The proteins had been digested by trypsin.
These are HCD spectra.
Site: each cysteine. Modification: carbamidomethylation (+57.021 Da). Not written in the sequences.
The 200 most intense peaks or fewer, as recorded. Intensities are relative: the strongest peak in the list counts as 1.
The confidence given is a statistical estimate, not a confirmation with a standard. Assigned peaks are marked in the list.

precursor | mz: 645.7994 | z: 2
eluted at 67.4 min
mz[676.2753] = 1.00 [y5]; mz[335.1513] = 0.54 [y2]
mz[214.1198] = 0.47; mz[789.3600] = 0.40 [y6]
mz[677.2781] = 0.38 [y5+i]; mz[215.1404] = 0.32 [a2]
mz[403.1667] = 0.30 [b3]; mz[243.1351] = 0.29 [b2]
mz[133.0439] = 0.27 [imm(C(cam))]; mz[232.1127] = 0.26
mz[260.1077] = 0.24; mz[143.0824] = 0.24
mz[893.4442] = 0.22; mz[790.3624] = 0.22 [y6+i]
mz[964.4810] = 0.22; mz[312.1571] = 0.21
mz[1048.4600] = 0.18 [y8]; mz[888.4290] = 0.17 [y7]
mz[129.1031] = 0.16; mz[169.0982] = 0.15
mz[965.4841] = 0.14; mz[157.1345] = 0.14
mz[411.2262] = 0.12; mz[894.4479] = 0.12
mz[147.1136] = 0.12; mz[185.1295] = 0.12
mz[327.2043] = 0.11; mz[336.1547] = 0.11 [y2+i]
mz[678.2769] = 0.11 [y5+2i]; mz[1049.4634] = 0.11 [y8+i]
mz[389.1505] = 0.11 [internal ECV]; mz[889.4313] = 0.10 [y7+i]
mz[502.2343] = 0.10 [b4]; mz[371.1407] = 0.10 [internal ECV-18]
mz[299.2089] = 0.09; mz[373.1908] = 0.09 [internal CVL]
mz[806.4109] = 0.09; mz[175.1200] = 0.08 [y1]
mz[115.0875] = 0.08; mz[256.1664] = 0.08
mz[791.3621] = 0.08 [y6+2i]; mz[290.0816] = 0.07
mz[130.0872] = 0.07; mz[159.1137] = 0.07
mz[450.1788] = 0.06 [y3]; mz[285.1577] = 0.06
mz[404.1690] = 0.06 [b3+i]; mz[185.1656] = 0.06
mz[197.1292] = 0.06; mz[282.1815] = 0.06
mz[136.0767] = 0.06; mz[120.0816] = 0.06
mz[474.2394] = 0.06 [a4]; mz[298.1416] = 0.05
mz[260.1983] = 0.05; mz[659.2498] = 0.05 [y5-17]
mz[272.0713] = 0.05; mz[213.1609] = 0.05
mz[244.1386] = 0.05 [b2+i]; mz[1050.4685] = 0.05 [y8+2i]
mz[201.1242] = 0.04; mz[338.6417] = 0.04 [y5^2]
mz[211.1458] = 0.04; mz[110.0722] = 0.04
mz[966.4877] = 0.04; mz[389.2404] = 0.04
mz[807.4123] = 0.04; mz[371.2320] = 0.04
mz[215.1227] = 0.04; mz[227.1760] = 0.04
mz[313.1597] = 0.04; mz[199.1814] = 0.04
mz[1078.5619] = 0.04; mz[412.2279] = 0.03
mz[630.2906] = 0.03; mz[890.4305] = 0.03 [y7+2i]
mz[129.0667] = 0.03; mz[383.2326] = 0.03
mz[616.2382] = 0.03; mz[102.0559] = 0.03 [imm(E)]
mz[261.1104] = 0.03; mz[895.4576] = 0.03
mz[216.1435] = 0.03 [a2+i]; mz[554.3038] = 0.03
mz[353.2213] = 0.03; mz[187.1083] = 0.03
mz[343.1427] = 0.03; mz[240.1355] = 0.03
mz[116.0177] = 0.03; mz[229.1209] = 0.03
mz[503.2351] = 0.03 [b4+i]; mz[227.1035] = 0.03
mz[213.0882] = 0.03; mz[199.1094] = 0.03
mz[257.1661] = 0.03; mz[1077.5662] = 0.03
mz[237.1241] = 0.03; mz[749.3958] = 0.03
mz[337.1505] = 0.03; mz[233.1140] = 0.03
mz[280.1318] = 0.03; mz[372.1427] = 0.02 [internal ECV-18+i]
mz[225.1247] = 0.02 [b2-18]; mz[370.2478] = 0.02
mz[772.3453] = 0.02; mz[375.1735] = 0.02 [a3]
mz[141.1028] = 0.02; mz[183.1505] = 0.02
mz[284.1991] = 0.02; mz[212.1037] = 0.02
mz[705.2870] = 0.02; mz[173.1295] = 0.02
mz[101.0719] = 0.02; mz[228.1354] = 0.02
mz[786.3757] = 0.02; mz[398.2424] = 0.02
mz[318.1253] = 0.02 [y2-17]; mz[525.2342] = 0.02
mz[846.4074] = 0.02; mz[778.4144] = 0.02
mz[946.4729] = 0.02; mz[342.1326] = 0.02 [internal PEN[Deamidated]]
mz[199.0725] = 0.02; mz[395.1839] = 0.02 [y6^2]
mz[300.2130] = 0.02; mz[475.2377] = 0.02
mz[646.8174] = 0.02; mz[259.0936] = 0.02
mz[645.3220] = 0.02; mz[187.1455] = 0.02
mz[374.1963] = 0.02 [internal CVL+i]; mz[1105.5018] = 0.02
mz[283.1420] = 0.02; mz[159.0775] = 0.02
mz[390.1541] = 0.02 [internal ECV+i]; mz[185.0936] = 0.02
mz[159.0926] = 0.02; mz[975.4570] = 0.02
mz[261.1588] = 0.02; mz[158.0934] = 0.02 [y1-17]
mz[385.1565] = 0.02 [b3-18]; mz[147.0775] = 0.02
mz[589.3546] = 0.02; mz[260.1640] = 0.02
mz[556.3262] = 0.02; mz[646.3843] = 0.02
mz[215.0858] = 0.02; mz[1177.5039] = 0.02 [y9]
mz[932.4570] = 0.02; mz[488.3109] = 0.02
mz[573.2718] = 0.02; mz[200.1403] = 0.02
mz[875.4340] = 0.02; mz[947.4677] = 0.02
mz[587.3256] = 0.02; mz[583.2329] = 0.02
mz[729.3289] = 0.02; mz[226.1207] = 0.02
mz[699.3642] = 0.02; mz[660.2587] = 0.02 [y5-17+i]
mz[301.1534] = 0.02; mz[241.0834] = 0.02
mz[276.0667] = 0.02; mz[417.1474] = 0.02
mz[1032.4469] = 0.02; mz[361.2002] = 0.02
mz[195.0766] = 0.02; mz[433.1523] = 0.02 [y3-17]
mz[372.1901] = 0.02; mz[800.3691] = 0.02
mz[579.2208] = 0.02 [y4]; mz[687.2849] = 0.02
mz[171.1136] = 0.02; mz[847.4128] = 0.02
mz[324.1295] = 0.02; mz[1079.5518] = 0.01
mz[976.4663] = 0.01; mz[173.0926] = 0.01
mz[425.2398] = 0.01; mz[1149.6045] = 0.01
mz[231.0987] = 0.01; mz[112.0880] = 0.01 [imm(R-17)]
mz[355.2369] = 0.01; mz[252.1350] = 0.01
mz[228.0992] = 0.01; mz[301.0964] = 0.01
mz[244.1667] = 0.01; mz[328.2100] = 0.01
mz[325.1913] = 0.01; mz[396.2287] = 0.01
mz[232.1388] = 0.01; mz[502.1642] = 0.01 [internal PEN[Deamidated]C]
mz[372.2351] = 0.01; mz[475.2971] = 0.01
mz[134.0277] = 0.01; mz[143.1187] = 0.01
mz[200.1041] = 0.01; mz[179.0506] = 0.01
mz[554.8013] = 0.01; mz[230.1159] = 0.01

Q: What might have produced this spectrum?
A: IECVLPEN[Deamidated]CR
Est. probability: 99%